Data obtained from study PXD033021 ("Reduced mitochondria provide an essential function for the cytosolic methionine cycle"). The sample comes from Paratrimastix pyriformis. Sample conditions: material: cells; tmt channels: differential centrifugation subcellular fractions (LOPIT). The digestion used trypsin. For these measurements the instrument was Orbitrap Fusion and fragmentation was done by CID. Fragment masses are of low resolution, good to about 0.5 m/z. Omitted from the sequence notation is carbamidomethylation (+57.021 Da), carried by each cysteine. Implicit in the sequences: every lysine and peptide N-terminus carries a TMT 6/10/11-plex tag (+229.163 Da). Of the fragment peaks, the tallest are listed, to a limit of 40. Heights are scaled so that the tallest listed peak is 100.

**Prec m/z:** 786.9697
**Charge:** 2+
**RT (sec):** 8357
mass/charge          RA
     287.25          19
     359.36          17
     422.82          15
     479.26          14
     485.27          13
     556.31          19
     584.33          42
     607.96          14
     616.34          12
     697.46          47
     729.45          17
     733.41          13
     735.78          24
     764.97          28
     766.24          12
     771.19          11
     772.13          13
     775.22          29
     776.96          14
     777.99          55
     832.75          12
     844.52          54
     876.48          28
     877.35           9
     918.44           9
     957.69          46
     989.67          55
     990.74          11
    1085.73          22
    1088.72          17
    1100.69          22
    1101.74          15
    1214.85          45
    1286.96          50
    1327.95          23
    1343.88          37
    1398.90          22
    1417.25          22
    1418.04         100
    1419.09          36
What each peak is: 359.36 -> y(3) | 616.34 -> y(5) | 729.45 -> y(6) | 876.48 -> y(7) | 989.67 -> y(8) | 1088.72 -> y(9) | 1286.96 -> y(11) | 287.25 -> b(1) | 485.27 -> b(3) | 584.33 -> b(4) | 697.46 -> b(5) | 844.52 -> b(6) | 957.69 -> b(7) | 1085.73 -> b(8) | 1214.85 -> b(9) | 1327.95 -> b(10) | 1398.90 -> b(11) | 777.99 -> prec-H2O^2 | 877.35 -> y(7) M+1 | 990.74 -> y(8) M+1
Matches:
#1 GPTVLFLQELAR: very high, 99%
PTMs: only the fixed ones | Molecular formula: C70[13C]4H122N17[15N]O19 | Precursor error: +0.7 ppm | Explained intensity: 57% | Backbone bonds with an ion: 10 of 11 | Protein: Beta-alanine synthase (PAPYR_7641, A0ABQ8UCJ0) | Taxon: Paratrimastix pyriformis | Neutral mass: 1571.925 Da | Residues whose order the peaks leave open: P2-T3